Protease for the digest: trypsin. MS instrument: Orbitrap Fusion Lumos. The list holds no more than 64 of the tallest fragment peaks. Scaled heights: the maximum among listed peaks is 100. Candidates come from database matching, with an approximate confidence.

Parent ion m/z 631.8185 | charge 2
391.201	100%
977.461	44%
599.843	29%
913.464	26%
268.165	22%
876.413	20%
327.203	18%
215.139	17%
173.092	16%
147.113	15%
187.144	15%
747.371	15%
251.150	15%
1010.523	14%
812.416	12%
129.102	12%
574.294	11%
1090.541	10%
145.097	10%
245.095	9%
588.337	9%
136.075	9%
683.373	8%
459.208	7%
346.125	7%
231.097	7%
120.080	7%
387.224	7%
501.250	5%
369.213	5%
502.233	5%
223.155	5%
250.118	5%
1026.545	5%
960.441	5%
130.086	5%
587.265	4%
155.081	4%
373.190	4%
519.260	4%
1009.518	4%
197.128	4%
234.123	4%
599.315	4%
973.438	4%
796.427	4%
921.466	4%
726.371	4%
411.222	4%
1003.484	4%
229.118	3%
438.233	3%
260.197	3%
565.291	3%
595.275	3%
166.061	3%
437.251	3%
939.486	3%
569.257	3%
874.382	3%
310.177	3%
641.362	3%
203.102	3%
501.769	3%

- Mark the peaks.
  y(1)+ +K at 147.113, y(3)+ +PM[+15.9949] at 391.201, y(4)+ +Q at 519.260, y(6)+ +DL at 747.371, y(7)+ +E at 876.413, y(8)+ +T at 977.461, y(9)+ +I at 1090.541, b(2)+ +AT at 173.092, b(4)+ +IT at 387.224, y(1)-H2O+ at 129.102, y(1)-NH3+ at 130.086, y(3)-CH4SO+ at 327.203, y(3)-H2O+ at 373.190, y(4)-H2O+ at 501.250, y(4)-NH3+ at 502.233, y(6)-CH4SO+ at 683.373, y(7)-CH4SO+ at 812.416, y(8)-CH4SO+ at 913.464, y(8)-NH3+ at 960.441, y(9)-CH4SO+ at 1026.545, b(2)-H2O+ at 155.081, b(3)-H2O+ at 268.165, b(4)-H2O+ at 369.213, b(7)-H2O+ at 726.371, a(2)+ at 145.097, int. TI-CO at 187.144, int. TI-H2O at 197.128, int. TE-CO at 203.102, int. TI at 215.139, int. DL at 229.118, int. TE at 231.097, int. TED at 346.125, int. ITED at 459.208

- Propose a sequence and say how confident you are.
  {"ATITEDLQPM[+15.9949]K": "99%"}
Likely co-fragmented peptide: M[+15.9949]PTHYVEVFADPTDKK, 3+, precursor 631.97. Ions: b(2)+ at 245.095, y(5)+ at 588.337, b(7)+ at 874.382, y(8)+ at 921.466, b(8)+ at 973.438